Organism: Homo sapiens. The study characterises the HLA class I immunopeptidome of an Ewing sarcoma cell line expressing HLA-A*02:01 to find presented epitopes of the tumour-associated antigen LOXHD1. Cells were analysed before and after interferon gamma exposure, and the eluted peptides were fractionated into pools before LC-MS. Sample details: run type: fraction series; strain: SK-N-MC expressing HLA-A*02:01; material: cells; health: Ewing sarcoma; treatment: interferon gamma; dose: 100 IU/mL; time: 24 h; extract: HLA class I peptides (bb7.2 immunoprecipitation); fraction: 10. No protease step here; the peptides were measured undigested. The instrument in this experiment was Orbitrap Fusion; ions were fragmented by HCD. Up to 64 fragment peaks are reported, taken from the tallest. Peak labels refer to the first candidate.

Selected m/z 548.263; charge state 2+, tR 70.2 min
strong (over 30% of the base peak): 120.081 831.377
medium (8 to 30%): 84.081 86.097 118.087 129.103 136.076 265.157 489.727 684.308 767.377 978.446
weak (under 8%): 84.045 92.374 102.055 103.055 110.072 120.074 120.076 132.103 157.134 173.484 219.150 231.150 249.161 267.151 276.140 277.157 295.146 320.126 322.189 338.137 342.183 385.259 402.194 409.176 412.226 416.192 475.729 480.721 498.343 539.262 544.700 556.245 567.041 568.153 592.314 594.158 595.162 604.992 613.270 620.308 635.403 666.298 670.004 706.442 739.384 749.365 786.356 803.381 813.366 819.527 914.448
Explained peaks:
imm F	120.081
b7	831.377
y2	265.157
b8++	489.727
imm K-NH3	84.081
b6	684.308
b8	978.446
y1	118.087
b7-CH4SO	767.377
imm Y	136.076
b7++	416.192
b5	613.270
b6-CH4SO	620.308
int FF-CO	267.151
precursor-H2O++	539.262
b7-H2O	813.366
a7	803.381
int FF	295.146
b8-H2O++	480.721
b8-CH4SO	914.448
int SSY-H2O	320.126
int SSYA	409.176
b6-H2O	666.298
y3	412.226
int SSY	338.137
b2	276.140
Top hit: KM(ox)SSYAFFV [high]
Modified residues: oxidation on M2
Theoretical neutral mass: 1094.5107 Da
Share of listed intensity explained: 78%
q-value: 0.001
Observed mass: 1094.511 Da